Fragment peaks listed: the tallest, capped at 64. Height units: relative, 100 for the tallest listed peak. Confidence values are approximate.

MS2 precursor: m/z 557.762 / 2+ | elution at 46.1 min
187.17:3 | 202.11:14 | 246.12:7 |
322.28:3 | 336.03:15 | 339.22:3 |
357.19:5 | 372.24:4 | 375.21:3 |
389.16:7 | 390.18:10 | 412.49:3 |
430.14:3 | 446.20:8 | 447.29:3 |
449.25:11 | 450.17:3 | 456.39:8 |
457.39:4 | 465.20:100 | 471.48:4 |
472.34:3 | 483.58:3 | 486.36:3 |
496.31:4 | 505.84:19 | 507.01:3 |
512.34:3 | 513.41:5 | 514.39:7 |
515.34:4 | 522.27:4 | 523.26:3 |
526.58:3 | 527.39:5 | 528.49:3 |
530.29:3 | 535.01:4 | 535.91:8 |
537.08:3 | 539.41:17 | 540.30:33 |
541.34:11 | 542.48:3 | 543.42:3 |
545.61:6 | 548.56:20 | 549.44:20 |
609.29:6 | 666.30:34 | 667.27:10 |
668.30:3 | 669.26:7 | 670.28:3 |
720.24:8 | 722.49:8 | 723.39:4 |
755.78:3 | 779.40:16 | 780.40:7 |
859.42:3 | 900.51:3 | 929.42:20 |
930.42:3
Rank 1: DGYLGYAEAR
Confidence: very high
Mods: none
Calculated monoisotopic mass: 1113.5091 Da
Intensity explained: 30%
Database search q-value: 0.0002
Order taken from the database: D1-Y3, A9-R10
Assigned peaks: [(246.12, "y2"), (336.03, "b3"), (357.19, "y3-H2O"), (375.21, "y3"), (390.18, "y7(2+)"), (446.20, "y4"), (447.29, "y4 isotope"), (449.25, "b4"), (450.17, "b4 isotope"), (548.56, "prec-H2O(2+)"), (609.29, "y5"), (666.30, "y6"), (667.27, "y6 isotope"), (669.26, "b6"), (670.28, "b6 isotope"), (779.40, "y7"), (780.40, "y7 isotope")]

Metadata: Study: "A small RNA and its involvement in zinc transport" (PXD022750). Species of origin: Haloferax volcanii. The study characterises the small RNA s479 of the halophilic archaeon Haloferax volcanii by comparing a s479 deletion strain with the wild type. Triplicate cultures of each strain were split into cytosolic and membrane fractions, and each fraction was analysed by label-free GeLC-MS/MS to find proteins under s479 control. Cells lysed by sonication; cytosolic and membrane fractions separated by ultracentrifugation; 20 µg protein by 1D SDS-PAGE, 10 gel slices, in-gel trypsin digestion; C18 nano-LC (EASY-nLC II), 86 min gradient, LTQ Orbitrap Velos Pro, label-free. The sample: strain: H66; genotype: wild type; material: cells; extract: cytosolic fraction; medium: Hv-Ca medium with uracil; time: exponential phase (OD650 0.6-0.74). Proteins were digested with trypsin. Note that the data were acquired on LTQ Orbitrap Velos with CID fragmentation. MS2 resolution: low (0.5 m/z tolerance).